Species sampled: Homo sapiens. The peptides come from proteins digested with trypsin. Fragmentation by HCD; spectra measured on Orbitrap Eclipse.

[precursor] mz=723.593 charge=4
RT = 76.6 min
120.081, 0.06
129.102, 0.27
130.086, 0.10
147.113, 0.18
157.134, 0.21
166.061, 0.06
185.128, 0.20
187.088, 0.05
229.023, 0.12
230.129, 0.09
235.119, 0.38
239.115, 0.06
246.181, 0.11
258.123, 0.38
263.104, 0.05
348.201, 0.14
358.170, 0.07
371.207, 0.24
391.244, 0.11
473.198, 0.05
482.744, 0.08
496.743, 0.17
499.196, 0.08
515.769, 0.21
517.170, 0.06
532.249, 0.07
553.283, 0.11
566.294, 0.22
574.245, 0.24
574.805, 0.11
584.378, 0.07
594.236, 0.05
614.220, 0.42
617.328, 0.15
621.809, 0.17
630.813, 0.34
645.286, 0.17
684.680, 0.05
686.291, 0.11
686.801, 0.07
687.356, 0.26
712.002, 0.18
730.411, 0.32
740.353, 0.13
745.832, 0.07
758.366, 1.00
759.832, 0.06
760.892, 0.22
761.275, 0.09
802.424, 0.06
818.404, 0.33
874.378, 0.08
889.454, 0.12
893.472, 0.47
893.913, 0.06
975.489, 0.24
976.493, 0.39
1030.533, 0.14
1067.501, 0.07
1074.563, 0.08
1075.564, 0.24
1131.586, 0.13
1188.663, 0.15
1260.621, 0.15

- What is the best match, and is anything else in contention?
  LATDKNDPHLC(+47.98)DFIETHYLNEQVK - 0.90

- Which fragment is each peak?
  147.113	y1
246.181	y2
617.328	y5
730.411	y6
893.472	y7
1030.533	y8
515.769	y8++
1131.586	y9
566.294	y9++
1260.621	y10
630.813	y10++
687.356	y11++
760.892	y12++
818.404	y13++
1067.501	y17++
712.002	y17+++
185.128	b2
758.366	b7
496.743	b9++
553.283	b10++
686.291	b12++
759.832	b13++
129.102	y1-H2O
130.086	y1-NH3
621.809	y10-H2O++
740.353	b7-H2O
157.134	a2
235.119	int(PH)
239.115	int(TH)
263.104	int(DF)
348.201	int(PHL)
358.170	int(DKN)
473.198	int(DKND)
499.196	int(PHLC(+47.98))
517.170	int(HLC(+47.98)D)
614.220	int(PHLC(+47.98)D)
120.081	immonium F

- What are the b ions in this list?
  b2, b7, b9, b10, b12 and b13.

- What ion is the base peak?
  At m/z 758.366: b7, corresponding to the first 7 residues (LATDKND), charge 1+.